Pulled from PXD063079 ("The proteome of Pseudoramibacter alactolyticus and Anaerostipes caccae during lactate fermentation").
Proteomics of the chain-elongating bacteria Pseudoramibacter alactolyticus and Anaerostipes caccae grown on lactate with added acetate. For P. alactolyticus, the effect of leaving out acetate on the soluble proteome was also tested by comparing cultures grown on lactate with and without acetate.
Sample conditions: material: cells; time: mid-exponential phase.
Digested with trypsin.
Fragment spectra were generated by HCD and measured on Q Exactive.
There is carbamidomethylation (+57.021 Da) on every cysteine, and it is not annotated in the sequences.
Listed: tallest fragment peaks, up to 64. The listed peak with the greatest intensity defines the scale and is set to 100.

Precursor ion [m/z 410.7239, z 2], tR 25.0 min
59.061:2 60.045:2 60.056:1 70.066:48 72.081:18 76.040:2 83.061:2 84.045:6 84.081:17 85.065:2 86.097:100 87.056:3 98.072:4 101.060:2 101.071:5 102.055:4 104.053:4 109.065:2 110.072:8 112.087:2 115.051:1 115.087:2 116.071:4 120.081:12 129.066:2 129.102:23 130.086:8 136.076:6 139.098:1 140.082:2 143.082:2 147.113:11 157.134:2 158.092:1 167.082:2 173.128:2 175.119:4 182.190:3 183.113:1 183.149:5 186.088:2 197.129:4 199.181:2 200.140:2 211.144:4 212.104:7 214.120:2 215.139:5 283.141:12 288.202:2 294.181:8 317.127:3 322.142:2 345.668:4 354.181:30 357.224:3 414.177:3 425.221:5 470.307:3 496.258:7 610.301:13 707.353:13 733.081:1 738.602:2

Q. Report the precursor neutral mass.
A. 819.433 Da [(m/z − 1.00728) × 2].

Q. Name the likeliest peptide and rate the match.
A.
  LPNAMFK (firm)

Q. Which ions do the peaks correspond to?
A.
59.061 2 n/a
60.045 2 n/a
60.056 1 n/a
70.066 48 immonium P
72.081 18 n/a
76.040 2 n/a
83.061 2 n/a
84.045 6 n/a
84.081 17 immonium K-NH3
85.065 2 n/a
86.097 100 immonium L/I
87.056 3 immonium N
98.072 4 n/a
101.060 2 n/a
101.071 5 n/a
102.055 4 n/a
104.053 4 immonium M
109.065 2 n/a
110.072 8 n/a
112.087 2 n/a
115.051 1 n/a
115.087 2 n/a
116.071 4 n/a
120.081 12 immonium F
129.066 2 n/a
129.102 23 y1-H2O
130.086 8 y1-NH3
136.076 6 n/a
139.098 1 n/a
140.082 2 n/a
143.082 2 n/a
147.113 11 y1
157.134 2 n/a
158.092 1 internal NA-CO
167.082 2 n/a
173.128 2 n/a
175.119 4 n/a
182.190 3 n/a
183.113 1 n/a
183.149 5 a2
186.088 2 internal NA
197.129 4 n/a
199.181 2 n/a
200.140 2 n/a
211.144 4 b2
212.104 7 internal PN
214.120 2 n/a
215.139 5 n/a
283.141 12 internal PNA
288.202 2 n/a
294.181 8 y2
317.127 3 internal NAM
322.142 2 n/a
345.668 4 y6-NH3²⁺
354.181 30 y6²⁺
357.224 3 n/a
414.177 3 internal PNAM
425.221 5 y3
470.307 3 n/a
496.258 7 y4
610.301 13 y5
707.353 13 y6
733.081 1 n/a
738.602 2 n/a

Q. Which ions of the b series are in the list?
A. b2.